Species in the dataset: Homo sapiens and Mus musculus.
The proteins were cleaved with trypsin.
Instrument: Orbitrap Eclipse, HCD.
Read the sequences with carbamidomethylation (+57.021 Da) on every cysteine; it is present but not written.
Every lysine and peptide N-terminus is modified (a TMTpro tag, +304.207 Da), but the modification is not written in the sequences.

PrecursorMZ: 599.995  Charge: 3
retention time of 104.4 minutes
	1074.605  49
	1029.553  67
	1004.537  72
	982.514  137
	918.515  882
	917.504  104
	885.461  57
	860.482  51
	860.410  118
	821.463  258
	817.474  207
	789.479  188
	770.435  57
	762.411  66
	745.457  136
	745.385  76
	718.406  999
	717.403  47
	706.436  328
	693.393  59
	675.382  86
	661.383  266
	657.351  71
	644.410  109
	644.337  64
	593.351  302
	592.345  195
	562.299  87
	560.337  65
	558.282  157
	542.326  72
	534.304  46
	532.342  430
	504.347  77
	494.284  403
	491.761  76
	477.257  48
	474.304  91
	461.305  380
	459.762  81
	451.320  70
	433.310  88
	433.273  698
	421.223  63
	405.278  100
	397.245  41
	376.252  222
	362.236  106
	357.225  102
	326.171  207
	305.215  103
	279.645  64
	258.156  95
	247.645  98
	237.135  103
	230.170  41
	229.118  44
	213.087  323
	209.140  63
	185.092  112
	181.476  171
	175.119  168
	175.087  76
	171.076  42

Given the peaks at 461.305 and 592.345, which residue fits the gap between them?
Observed 131.040, residue mass 131.040, matched to methionine (M).

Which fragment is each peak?
175.12 y1, 474.30 y4, 644.41 y6, 745.46 y7, 860.48 y8, 917.50 y9, 1004.54 y10, 362.24 b1, 461.31 b2, 592.35 b3, 693.39 b4, 675.38 b4-H2O, 433.31 a2, 305.22 cleaved tag

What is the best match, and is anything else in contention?
1) GVMTTSGDTGLSVIR - 99%
Apparently also in the isolation window: QVEGVPDLVHVM[+15.9949]R/3 at m/z 600.33, with 421.22 y3, 532.34 b2, 558.28 y4, 657.35 y5, 661.38 b3, 718.41 b4, 770.44 y6, 817.47 b5, 885.46 y7, 982.51 y8, 1029.55 b7